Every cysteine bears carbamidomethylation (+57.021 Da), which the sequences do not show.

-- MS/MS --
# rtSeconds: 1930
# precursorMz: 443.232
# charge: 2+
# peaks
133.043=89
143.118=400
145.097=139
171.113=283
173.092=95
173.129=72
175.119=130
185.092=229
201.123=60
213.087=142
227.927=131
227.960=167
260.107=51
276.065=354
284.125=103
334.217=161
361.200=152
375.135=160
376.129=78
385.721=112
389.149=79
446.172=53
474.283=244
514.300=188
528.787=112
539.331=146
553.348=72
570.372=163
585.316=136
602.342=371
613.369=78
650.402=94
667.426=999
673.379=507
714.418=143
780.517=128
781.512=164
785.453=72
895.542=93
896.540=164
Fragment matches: 673.38 (y5+) | 602.34 (y4+) | 474.28 (y3+) | 185.09 (a2+) | 361.20 (y2+) | 213.09 (b2+) | 585.32 (y4-NH3+) | 175.12 (y1+) | 385.72 (y6++) | 284.13 (b3+)
Interpretation: DPAQIWR
Confidence: confident, 99%
Modified residues: none
Matched intensity: 30%
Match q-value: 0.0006
Precursor neutral mass: 884.449 Da
Order not fixed by the main ion series: none

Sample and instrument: Species in the dataset: Mus musculus and Heterocephalus glaber. The sample: extract: in-gel tryptic digest. Protease: trypsin. The instrument was Orbitrap Exploris 480, and the fragmentation method was HCD.